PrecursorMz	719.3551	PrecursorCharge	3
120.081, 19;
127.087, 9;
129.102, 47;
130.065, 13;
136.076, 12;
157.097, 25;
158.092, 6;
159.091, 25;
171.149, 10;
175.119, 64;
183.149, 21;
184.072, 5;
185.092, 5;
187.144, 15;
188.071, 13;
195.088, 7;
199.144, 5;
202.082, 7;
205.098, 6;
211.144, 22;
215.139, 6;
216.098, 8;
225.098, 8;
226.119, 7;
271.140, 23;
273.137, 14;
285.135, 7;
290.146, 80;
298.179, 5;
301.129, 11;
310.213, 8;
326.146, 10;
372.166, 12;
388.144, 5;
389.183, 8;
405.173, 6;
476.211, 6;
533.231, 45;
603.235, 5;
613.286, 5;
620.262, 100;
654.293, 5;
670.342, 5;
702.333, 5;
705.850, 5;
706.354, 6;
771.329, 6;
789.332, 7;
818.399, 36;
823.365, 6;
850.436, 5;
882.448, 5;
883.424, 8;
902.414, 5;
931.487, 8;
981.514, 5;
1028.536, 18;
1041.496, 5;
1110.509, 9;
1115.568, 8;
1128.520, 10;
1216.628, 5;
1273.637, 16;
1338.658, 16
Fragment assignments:
y1+ +R: 175.119
y2+ +D: 290.146
y3+ +D: 405.173
y4+ +A: 476.211
y5+ +G: 533.231
y6+ +S: 620.262
y8+ +VV: 818.399
y9+ +L: 931.487
y10+ +P: 1028.536
y11+ +S: 1115.568
y13+ +GT: 1273.637
y14++ +H: 705.850
b2+ +GV: 157.097
b3+ +N: 271.140
b8+: 883.424
b10+ +GT: 1041.496
b11+ +S: 1128.520
b12++ +P: 613.286
b13+ +L: 1338.658
y1-NH3+: 158.092
y3-NH3+: 388.144
y6-NH3+: 603.235
b11-H2O+: 1110.509
a2+: 129.102
internal VV-CO: 171.149
internal PL-CO: 183.149
internal SP: 185.092
internal HG: 195.088
internal VV: 199.144
internal PL: 211.144
internal SGA: 216.098
internal FH: 285.135
internal NW: 301.129
internal PLV: 310.213
internal NWA: 372.166
imm F: 120.081
imm W: 159.091
y14++ isotope: 706.354
Assignment: GVNWAAFHGTSPLVVSGADDR (99%)
Modified residues: none; Precursor error: -0.6 ppm; Share of listed intensity explained: 79%; Bonds covered: 14 of 20; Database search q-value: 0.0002; Source protein: Coatomer subunit alpha (PTSG_00437, F2TWH1); Taxon: Salpingoeca rosetta; Residues the ladder does not order: G1-V2, W4-F7, G9-T10

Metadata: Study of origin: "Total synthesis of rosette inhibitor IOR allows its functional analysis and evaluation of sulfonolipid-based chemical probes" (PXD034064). Digestion protease: trypsin.